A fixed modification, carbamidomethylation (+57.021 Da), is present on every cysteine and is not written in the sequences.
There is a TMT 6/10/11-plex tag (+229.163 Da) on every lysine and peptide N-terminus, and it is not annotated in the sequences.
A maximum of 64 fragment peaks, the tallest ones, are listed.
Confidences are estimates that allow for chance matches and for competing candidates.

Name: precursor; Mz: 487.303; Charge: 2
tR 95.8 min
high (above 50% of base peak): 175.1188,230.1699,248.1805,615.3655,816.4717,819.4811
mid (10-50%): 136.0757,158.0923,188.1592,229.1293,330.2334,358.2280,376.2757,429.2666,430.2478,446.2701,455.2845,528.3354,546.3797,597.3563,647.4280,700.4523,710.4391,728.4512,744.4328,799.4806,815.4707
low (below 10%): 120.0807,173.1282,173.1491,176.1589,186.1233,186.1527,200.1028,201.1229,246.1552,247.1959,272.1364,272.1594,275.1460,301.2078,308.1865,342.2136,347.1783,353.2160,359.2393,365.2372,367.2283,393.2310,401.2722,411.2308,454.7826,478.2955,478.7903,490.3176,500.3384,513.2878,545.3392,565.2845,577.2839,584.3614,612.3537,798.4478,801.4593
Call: QAVSLAR (prob. 99%)
PTMs: only the fixed ones
Formula: C39[13C]4H77N12[15N]O12
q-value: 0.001
Organism: Homo sapiens
Observed mass: 972.591 Da
Labelled peaks:
- y1-NH3, 158.0923
- internal SL-CO, 173.1282
- y1, 175.1188
- internal SL, 201.1229
- y2-NH3, 229.1293
- whole tag, 230.1699
- y2, 246.1552
- internal SLA, 272.1594
- a1, 330.2334
- y3-NH3, 342.2136
- b1, 358.2280
- y3, 359.2393
- a2, 401.2722
- b2, 429.2666
- y4, 446.2701
- precursor-H2O++, 478.2955
- precursor-NH3++, 478.7903
- a3, 500.3384
- b3, 528.3354
- y5, 545.3392
- b4-H2O, 597.3563
- b4, 615.3655
- a5, 700.4523
- b5-H2O, 710.4391
- b5, 728.4512
- b6, 799.4806

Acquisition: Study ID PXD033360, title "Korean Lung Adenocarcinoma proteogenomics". The sample was taken from Homo sapiens. The sample: material: lung tissue; clinical group: never-smoker lung adenocarcinoma without EGFR or ALK alteration; extract: tryptic peptides, high-pH reversed-phase fraction, global proteome; fraction: 17. Digestion was done with trypsin. MS/MS on Q Exactive, fragmentation by HCD.